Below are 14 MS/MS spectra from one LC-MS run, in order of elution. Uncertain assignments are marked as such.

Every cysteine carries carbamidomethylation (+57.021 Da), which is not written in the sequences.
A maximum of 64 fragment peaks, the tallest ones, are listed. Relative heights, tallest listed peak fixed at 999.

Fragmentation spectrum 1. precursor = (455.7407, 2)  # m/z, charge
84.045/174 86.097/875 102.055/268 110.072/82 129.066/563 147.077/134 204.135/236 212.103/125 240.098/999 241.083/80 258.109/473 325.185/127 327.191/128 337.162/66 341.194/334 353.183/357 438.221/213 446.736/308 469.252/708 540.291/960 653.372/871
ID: EQLAGAHGK (high)
Chemical formula: C38H63N13O13
Share of listed intensity explained: 93%
Protein: Dihydroorotate dehydrogenase (quinone) (pyrD, Q88L40)
Taxon: Pseudomonas putida
Order not shown by the fragments: E1-Q2, G5-A6, G8-K9
Interpreted peaks: [(84.045, "immonium E-18"), (86.097, "immonium L/I"), (102.055, "a1"), (110.072, "immonium H"), (129.066, "int. AG"), (204.135, "y2"), (240.098, "b2-18"), (241.083, "b2-17"), (258.109, "b2"), (327.191, "y7^2"), (337.162, "int. AGAH"), (341.194, "y3"), (353.183, "b3-18"), (446.736, "parent-18^2"), (469.252, "y5"), (540.291, "y6"), (653.372, "y7")]

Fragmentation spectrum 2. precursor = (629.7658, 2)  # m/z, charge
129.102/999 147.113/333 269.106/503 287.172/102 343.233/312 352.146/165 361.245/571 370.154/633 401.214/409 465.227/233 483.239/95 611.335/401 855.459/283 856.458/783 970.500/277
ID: not identified

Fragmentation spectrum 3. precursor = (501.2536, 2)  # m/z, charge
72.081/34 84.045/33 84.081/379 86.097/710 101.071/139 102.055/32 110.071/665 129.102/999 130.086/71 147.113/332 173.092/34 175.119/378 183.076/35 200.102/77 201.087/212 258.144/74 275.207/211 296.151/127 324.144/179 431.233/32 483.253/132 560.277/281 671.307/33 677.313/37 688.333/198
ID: EALQEQQR (high)
Chemical formula: C40H68N14O16
Share of listed intensity explained: 39%
Protein: tRNA 2-selenouridine synthase (selU, Q88PM7)
Taxon: Pseudomonas putida
Order not shown by the fragments: E1-A2
Interpreted peaks: [(84.045, "immonium E-18"), (86.097, "immonium L/I"), (101.071, "immonium Q"), (102.055, "a1"), (173.092, "a2"), (175.119, "y1"), (183.076, "b2-18"), (201.087, "b2"), (431.233, "y3"), (560.277, "y4"), (671.307, "y5-17"), (688.333, "y5")]

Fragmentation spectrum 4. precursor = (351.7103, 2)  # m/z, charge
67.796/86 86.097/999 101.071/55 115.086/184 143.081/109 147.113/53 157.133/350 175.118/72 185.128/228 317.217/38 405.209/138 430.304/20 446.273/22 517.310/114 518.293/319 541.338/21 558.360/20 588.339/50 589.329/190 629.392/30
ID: IAINGSK (moderate)
Interpreted peaks: [(86.097, "immonium L/I"), (147.113, "y1"), (157.133, "a2"), (185.128, "b2"), (405.209, "y4"), (518.293, "y5"), (589.329, "y6")]

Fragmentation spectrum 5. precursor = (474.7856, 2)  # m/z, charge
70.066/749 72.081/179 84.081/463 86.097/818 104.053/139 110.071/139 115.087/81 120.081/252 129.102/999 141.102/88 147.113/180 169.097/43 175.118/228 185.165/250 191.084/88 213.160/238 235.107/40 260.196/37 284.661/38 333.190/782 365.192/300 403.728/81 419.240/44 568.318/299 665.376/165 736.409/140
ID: VIAPPAPAGR (moderate)
Interpreted peaks: [(70.066, "immonium P"), (72.081, "immonium V"), (86.097, "immonium L/I"), (141.102, "int. AP-28"), (169.097, "int. AP"), (175.118, "y1"), (185.165, "a2"), (213.160, "b2"), (284.661, "y6^2"), (333.190, "y7^2"), (568.318, "y6"), (665.376, "y7"), (736.409, "y8")]

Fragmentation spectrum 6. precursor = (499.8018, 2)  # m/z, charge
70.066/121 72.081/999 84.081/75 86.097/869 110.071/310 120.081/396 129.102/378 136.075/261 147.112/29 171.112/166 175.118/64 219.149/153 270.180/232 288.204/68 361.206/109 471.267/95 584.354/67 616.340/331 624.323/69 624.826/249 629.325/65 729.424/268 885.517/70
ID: IGVLGLNGAGK (high)
Chemical formula: C44H79N13O13
Share of listed intensity explained: 63%
Protein: Energy-dependent translational throttle protein EttA (ettA, Q88Q24)
Taxon: Pseudomonas putida
Order not shown by the fragments: G5-G10
Interpreted peaks: [(72.081, "immonium V"), (84.081, "immonium K-17"), (86.097, "immonium L/I"), (129.102, "y1-18"), (147.112, "y1"), (171.112, "b2"), (270.180, "b3"), (616.340, "y7"), (729.424, "y8"), (885.517, "y10")]

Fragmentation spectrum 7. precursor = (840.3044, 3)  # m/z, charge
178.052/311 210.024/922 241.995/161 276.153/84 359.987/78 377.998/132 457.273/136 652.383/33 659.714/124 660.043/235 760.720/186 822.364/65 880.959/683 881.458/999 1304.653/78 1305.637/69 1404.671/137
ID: no reliable match

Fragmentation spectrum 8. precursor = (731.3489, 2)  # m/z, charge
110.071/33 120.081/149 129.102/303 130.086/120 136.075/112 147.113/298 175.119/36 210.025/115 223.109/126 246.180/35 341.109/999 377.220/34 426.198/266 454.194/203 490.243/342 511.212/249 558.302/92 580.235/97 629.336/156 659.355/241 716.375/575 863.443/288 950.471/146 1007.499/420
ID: not identified

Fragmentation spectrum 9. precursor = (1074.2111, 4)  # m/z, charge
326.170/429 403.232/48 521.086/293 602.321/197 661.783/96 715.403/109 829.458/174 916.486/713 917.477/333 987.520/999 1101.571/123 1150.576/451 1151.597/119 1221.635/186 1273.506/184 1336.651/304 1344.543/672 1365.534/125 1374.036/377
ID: unknown

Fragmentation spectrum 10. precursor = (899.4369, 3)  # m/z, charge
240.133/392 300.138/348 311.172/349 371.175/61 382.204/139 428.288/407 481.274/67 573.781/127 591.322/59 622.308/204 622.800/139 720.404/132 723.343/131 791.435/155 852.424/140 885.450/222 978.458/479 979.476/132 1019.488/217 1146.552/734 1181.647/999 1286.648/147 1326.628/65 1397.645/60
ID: none found

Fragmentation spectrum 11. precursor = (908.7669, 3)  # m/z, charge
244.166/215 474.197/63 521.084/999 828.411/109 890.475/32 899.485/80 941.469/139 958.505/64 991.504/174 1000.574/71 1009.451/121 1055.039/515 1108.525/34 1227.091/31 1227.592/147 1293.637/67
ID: no reliable match

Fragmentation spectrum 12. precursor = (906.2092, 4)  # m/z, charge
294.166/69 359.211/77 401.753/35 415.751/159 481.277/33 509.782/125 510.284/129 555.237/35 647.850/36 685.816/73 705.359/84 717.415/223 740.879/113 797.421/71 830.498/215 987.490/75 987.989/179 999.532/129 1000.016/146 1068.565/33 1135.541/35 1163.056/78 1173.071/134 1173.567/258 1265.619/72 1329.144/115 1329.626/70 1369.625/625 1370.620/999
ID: not identified

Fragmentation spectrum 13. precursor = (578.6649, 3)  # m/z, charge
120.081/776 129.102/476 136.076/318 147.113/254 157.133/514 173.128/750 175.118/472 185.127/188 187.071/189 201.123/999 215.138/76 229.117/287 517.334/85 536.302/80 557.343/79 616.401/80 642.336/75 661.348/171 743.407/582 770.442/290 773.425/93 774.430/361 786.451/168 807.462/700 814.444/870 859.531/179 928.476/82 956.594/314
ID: RISSLEGALGTLLFEK (high)
Chemical formula: C78H132N20O24
Share of listed intensity explained: 42%
Protein: Transcriptional regulator, LysR family (PP_4668, Q88E00)
Taxon: Pseudomonas putida
Order not shown by the fragments: R1-L5, E6-G7, G10-L12, L13-E15
Interpreted peaks: [(120.081, "immonium F"), (129.102, "y1-18"), (147.113, "y1"), (536.302, "y4"), (557.343, "b5"), (743.407, "b7"), (786.451, "a8"), (807.462, "y7"), (814.444, "b8")]

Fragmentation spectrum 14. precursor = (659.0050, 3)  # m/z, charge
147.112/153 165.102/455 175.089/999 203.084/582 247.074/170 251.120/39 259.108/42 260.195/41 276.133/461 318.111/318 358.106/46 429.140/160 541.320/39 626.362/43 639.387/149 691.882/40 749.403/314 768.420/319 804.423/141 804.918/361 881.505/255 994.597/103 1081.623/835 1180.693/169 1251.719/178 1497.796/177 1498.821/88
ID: M(+15.99)KDSVWM(+15.99)AAYLTTKGLK (moderate)
Interpreted peaks: [(147.112, "y1"), (259.108, "b2-17"), (260.195, "y2"), (276.133, "b2"), (749.403, "y13^2"), (994.597, "y9"), (1497.796, "y13")]

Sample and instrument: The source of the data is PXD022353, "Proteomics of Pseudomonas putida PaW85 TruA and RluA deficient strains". The sample derives from Pseudomonas putida KT2440. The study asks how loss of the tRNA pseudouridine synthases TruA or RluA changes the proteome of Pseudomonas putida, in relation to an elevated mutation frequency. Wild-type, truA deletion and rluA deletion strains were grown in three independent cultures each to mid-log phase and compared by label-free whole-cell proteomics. Recorded for this sample: strain: PaW85 (KT2440 isogenic); material: whole cells; genotype: wild type; medium: M9 glucose + casamino acids; time: mid-log phase. Proteolysis was carried out with trypsin. Acquisition was done on LTQ Orbitrap XL.